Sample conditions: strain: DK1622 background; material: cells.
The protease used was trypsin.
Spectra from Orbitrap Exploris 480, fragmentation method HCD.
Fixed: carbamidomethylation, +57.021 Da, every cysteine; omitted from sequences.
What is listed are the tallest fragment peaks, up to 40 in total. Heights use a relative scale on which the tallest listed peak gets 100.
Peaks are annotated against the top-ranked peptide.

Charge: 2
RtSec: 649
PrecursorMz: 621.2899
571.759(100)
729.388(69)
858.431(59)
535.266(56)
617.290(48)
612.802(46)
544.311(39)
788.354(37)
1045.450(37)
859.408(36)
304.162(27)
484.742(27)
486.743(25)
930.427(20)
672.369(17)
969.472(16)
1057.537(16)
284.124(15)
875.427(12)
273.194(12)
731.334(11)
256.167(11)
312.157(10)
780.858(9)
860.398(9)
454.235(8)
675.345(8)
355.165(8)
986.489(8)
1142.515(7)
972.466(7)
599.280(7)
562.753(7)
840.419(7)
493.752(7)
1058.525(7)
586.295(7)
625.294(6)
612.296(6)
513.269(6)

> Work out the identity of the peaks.
- 304.162: y2
- 617.290: y5
- 731.334: y6
- 788.354: y7
- 930.427: y9
- 1045.450: y10
- 1142.515: y11
- 571.759: y11 2+
- 312.157: b3
- 454.235: b5
- 625.294: b7
- 599.280: y5-H2O
- 562.753: y11-H2O 2+
- 284.124: internal PDA

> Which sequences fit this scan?
VPDAAGNPTDER
Confidence in the match: very high, 99%
Likely interfering peptide: ALAQEGGAPASAAK/2 at m/z 621.32, with b3 256.167, b5 513.269, y6 544.311, y8 672.369, y9 729.388, y10 858.431, y11 986.489